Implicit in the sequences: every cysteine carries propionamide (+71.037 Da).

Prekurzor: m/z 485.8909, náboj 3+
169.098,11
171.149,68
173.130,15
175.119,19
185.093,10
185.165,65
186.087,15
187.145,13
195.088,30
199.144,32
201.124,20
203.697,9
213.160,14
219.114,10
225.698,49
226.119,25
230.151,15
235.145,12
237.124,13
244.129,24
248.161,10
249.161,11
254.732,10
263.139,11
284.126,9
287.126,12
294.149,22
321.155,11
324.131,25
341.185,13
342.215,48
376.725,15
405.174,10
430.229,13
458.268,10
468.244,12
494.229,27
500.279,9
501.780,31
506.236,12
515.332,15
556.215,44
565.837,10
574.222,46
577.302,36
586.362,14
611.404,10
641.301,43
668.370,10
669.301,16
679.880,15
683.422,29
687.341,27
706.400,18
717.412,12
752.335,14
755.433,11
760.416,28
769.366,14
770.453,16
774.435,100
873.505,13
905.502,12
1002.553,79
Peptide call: GHEYSIQFAEM[+15.9949]K (very high, 99%)
Mass error: +0.6 ppm; Bond coverage: 7 of 11; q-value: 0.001; From protein: Tenascin (Tnc, Q80YX1); Protein positions: 2083-2094; Stretches of unproven order: G1-H2, Y4-S5, A9-E10, M11-K12
Ion assignments:
169.098,11 n/a
171.149,68 n/a
173.130,15 n/a
175.119,19 n/a
185.093,10 n/a
185.165,65 n/a
186.087,15 n/a
187.145,13 n/a
195.088,30 b2
199.144,32 n/a
201.124,20 n/a
203.697,9 n/a
213.160,14 n/a
219.114,10 n/a
225.698,49 n/a
226.119,25 n/a
230.151,15 y2-64
235.145,12 n/a
237.124,13 n/a
244.129,24 n/a
248.161,10 n/a
249.161,11 n/a
254.732,10 n/a
263.139,11 n/a
284.126,9 n/a
287.126,12 n/a
294.149,22 y2
321.155,11 y5^2
324.131,25 b3
341.185,13 n/a
342.215,48 n/a
376.725,15 n/a
405.174,10 y3-18
430.229,13 y4-64
458.268,10 n/a
468.244,12 n/a
494.229,27 y4
500.279,9 n/a
501.780,31 n/a
506.236,12 n/a
515.332,15 n/a
556.215,44 b5-18
565.837,10 n/a
574.222,46 b5
577.302,36 y5-64
586.362,14 n/a
611.404,10 n/a
641.301,43 y5
668.370,10 n/a
669.301,16 b6-18
679.880,15 n/a
683.422,29 n/a
687.341,27 n/a
706.400,18 n/a
717.412,12 n/a
752.335,14 y6-17
755.433,11 n/a
760.416,28 n/a
769.366,14 y6
770.453,16 n/a
774.435,100 n/a
873.505,13 n/a
905.502,12 n/a
1002.553,79 n/a

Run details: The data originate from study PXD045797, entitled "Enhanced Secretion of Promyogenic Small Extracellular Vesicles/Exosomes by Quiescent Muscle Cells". The sample derives from Mus musculus. Proteins were digested with trypsin. How were the spectra acquired? On Orbitrap Exploris 240, using HCD.